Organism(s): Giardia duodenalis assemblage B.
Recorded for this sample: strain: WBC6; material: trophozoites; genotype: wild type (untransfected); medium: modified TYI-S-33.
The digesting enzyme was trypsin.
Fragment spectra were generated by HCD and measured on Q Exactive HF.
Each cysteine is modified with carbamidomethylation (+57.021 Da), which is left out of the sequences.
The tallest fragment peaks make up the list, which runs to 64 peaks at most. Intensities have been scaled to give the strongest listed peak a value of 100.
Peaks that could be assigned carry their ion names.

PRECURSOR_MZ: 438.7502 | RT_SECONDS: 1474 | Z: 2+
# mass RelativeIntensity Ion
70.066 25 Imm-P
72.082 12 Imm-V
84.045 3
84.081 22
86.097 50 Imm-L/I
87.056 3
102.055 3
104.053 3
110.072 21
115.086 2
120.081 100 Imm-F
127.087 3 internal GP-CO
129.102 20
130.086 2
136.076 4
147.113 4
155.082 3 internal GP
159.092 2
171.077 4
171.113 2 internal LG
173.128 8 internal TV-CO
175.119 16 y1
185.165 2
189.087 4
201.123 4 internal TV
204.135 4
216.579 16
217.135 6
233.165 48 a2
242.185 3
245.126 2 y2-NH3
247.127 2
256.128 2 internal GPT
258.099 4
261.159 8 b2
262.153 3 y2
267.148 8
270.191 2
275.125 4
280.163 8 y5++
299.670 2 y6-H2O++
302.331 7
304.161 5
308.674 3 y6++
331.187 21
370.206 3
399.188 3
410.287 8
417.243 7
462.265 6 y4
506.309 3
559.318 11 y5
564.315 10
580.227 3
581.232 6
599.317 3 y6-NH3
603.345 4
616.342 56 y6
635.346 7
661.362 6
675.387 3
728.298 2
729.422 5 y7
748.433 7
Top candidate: FLGPTVSR, 99%
PTMs: none
Chemical formula: C40H65N11O11
Theoretical neutral mass: 875.4865 Da
Precursor error: -0.7 ppm
Matched intensity: 60%
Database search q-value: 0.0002